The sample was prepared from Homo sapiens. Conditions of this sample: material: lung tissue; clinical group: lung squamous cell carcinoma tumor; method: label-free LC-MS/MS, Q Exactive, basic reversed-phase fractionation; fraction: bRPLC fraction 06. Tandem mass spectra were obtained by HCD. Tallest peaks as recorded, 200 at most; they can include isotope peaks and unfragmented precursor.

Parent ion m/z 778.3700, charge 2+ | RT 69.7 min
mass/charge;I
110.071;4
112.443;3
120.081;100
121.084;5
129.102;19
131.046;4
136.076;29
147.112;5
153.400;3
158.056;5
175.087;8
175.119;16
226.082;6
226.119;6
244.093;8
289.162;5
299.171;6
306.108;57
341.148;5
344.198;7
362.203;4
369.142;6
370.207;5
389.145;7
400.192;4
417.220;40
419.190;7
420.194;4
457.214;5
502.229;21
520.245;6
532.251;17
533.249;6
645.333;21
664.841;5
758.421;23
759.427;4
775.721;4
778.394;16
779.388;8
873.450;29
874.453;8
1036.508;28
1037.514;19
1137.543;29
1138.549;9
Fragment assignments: 175.119 is y1 | 289.162 is y2 | 417.220 is y3 | 532.251 is y4 | 645.333 is y5 | 758.421 is y6 | 873.450 is y7 | 1036.508 is y8 | 1137.543 is y9 | 306.108 is b2 | 419.190 is b3 | 520.245 is b4 | 400.192 is y3-NH3 | 502.229 is b4-H2O | 131.046 is a1 | 244.093 is DQ internal | 120.081 is F immonium | 136.076 is Y immonium | 121.084 is F immonium iso1 | 533.249 is y4 iso1 | 759.427 is y6 iso1 | 874.453 is y7 iso1 | 1037.514 is y8 iso1 | 1138.549 is y9 iso1
Top candidate: [Carbamyl]-DFLTYDILDQNR (prob. 99%)
Modifications: carbamylation on the N-terminus | Monoisotopic mass: 1554.7314 Da | Intensity explained: 78% | Species: Homo sapiens | Measured neutral mass: 1554.725 Da